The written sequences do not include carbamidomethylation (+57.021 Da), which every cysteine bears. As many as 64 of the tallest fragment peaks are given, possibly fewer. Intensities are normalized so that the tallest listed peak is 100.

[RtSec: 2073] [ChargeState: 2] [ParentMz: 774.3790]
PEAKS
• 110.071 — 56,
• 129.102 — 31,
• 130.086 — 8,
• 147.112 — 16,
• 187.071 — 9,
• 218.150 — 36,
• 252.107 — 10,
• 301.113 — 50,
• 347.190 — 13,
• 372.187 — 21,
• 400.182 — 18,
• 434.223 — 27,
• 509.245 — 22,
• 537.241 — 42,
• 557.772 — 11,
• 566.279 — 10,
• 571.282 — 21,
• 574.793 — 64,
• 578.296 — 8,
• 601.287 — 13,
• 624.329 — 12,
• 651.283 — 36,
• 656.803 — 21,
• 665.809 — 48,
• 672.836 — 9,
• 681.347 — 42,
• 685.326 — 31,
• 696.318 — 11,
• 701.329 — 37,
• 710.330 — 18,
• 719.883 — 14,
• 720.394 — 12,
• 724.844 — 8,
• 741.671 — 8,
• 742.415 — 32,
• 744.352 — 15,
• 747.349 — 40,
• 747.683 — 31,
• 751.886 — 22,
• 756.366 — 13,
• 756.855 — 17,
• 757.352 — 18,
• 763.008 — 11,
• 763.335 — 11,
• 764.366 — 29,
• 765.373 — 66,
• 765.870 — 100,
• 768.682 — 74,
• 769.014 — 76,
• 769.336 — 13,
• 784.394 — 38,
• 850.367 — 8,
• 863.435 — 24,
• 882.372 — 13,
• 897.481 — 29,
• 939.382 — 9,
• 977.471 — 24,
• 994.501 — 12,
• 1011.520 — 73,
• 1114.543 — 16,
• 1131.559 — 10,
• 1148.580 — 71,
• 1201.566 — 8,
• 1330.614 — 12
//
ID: ADNVHNIVNHSEAK
Confidence in the match: 0.99
Also possible: none in contention
Chemical formula: C64H102N22O23
Monoisotopic mass: 1546.7488 Da
Precursor neutral mass: 1546.743 Da
Identified fragments: H immonium 110.071; y1-H2O 129.102; y1-NH3 130.086; y1 147.112; b2 187.071; y2 218.150; int. HN 252.107; b3 301.113; y3 347.190; a4 372.187; b4 400.182; y4 434.223; a5 509.245; b5 537.241; b10^2 557.772; y10-NH3^2 566.279; y5 571.282; y10^2 574.793; b11^2 601.287; y11^2 624.329; b6 651.283; b12-H2O^2 656.803; b12^2 665.809; y12-NH3^2 672.836; y12^2 681.347; y6 685.326; b13^2 701.329; b7 764.366; parent-H2O^2 765.373; parent-NH3^2 765.870; y7 784.394; b8 863.435; y8 897.481; b9 977.471; y9-NH3 994.501; y9 1011.520; b10 1114.543; y10-NH3 1131.559; y10 1148.580; b11 1201.566; b12 1330.614

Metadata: The peptides come from proteins digested with trypsin. For these measurements the instrument was Orbitrap Exploris 480 and fragmentation was done by HCD.